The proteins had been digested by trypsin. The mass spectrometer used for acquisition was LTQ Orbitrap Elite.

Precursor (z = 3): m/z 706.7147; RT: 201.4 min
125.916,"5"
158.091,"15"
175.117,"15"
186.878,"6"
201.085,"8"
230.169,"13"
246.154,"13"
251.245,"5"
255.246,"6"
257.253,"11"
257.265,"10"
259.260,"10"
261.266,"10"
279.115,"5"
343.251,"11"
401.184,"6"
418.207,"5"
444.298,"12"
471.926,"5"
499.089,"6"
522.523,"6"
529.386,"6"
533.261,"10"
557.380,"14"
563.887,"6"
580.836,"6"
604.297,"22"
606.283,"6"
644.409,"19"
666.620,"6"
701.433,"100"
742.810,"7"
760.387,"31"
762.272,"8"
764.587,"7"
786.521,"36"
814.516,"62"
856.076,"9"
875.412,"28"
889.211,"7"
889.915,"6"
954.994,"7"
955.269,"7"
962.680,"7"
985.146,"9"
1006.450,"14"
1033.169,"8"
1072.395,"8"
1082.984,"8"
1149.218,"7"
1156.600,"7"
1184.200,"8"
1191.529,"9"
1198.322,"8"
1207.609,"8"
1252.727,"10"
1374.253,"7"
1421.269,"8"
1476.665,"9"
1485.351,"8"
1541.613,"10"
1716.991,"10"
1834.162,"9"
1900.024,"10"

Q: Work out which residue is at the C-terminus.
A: The residue is arginine (R).

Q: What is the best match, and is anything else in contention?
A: (tmt)-LTLSGLLNAMDGVASAEAR
Conf.: 0.99

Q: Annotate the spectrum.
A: y1-NH3 = 158.091; y1 = 175.117; int(AE) = 201.085; tag ion = 230.169; y2 = 246.154; b1 = 343.251; b2 = 444.298; a3 = 529.386; y5 = 533.261; b3 = 557.380; y6 = 604.297; b4 = 644.409; b5 = 701.433; y8 = 760.387; a6 = 786.521; b6 = 814.516; y9 = 875.412; y10 = 1006.450; y12 = 1191.529